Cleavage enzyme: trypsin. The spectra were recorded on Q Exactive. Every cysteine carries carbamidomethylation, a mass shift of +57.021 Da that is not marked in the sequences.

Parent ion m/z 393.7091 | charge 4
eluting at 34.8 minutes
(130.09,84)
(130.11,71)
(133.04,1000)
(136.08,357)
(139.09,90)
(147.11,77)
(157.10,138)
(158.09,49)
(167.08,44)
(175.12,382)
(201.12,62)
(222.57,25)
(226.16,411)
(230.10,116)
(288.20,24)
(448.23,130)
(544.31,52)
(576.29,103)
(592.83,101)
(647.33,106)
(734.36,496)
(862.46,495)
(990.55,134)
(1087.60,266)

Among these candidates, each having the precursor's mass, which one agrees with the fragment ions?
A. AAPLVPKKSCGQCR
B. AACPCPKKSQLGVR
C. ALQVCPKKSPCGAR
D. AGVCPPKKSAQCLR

Answer: D
The number of matched b and y ions is 1 for A, 1 for B, 1 for C and 11 for D.

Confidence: very strong, 99%
Annotation:
ion	m/z
immonium C(cam)	133.04
internal GV	157.10
y(1)-NH3	158.09
y(1)	175.12
internal PK	226.16
y(2)	288.20
y(3)	448.23
y(9)^2	544.31
y(4)	576.29
y(10)^2	592.83
y(5)	647.33
y(6)	734.36
y(7)	862.46
y(8)	990.55
y(9)	1087.60